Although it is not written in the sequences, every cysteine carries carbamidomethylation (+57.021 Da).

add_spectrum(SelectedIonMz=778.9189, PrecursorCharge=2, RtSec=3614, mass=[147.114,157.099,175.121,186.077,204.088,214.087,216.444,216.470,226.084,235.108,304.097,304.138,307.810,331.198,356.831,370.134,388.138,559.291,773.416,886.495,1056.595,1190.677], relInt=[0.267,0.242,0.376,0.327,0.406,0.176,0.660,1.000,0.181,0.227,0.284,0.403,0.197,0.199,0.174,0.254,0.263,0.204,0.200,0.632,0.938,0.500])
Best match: ENSGIGILTLNNPSK, probable
Modifications: none; Chemical formula: C66H113N19O24; Calculated monoisotopic mass: 1555.8206 Da; Mass error: +1.7 ppm; Neutral mass: 1555.823 Da; Order not fixed by the main ion series: E1-I5, G6-I7, T9-L10, P13-S14
Annotated peaks: {"1056.595": "y10", "886.495": "y8", "147.114": "y1", "370.134": "b4-H2O", "559.291": "y5", "773.416": "y7", "331.198": "y3", "226.084": "b2-H2O"}

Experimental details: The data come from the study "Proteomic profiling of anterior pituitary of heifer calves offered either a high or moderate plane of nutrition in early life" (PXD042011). The sample was taken from Bos taurus. Conditions of this sample: material: anterior pituitary; time: 21 weeks of age. enzyme=trypsin. Instrument: Q Exactive HF (fragmentation by HCD).